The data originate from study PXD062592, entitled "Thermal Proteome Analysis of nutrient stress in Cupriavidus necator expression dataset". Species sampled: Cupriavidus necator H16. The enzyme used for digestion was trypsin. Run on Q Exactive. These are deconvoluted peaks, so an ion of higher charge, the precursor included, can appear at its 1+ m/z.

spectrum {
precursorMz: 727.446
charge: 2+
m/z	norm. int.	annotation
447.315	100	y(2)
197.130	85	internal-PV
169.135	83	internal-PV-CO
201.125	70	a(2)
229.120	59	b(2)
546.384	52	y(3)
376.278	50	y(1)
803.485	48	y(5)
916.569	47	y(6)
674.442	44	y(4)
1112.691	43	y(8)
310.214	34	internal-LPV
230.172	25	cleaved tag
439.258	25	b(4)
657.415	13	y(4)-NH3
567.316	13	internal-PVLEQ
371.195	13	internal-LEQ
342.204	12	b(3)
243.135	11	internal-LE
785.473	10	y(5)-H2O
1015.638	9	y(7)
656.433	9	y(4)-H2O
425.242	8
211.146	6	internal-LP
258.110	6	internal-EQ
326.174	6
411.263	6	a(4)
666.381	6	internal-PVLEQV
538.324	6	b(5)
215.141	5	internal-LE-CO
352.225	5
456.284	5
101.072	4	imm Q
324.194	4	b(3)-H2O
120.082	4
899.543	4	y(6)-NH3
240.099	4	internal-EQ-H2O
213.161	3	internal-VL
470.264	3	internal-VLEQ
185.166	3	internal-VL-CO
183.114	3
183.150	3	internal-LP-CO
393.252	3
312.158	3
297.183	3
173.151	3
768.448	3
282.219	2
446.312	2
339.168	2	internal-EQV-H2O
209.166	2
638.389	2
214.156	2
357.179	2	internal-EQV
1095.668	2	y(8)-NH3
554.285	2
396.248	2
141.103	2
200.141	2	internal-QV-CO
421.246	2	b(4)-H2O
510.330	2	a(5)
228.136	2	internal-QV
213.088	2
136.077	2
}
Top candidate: DLLPVLEQVAK[TMT6plex]
Probability correct: 0.99
PTMs: a TMT 6/10/11-plex tag on K11
Formula: C64[13C]4H117N14[15N]O19
Monoisotopic mass: 1452.8755 Da
Intensity explained: 94%
Backbone bonds with an ion: 9 of 10
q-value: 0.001
Source protein: Chaperonin GroEL (groEL, Q0KDR7)
Species: Cupriavidus necator
Measured neutral mass: 1452.877 Da